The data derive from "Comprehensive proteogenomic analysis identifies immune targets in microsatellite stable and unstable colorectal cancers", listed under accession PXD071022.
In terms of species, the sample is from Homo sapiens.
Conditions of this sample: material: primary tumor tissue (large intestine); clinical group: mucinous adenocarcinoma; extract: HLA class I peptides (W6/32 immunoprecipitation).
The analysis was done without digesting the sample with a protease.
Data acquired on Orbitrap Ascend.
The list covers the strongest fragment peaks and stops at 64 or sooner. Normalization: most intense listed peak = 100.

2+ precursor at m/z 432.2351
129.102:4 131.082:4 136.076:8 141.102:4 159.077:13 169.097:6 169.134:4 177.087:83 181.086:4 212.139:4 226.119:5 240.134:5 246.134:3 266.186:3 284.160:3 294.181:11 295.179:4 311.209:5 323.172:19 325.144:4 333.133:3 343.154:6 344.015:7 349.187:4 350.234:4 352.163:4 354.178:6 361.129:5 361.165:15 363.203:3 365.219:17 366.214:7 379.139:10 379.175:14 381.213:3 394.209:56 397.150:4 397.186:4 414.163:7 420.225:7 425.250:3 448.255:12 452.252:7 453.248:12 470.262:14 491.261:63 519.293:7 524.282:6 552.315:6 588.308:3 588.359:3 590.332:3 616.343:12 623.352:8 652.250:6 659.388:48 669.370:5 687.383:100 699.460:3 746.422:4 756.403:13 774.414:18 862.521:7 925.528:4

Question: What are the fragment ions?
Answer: b8 687.38, y2 177.09, b6 491.26, b5 394.21, a8 659.39, b4 323.17, b9 774.41, internal-APPV 365.22, y5 470.26, y2-H2O 159.08, b9-H2O 756.40, internal-PPV 294.18, y5-H2O 452.25, a5 366.21, internal-PGPAP 420.23, b2 169.10, b3 226.12, b8-H2O 669.37, a9 746.42, a2 141.10, a4 295.18, internal-PAPP 363.20, internal-PPVS 381.21, internal-PVS 284.16

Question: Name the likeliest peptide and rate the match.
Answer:
* APGPAPPVSA, 0.98

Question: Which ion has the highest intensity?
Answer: Ion b8 is the peak at m/z 687.383: the first 8 residues (APGPAPPV), charge 1+.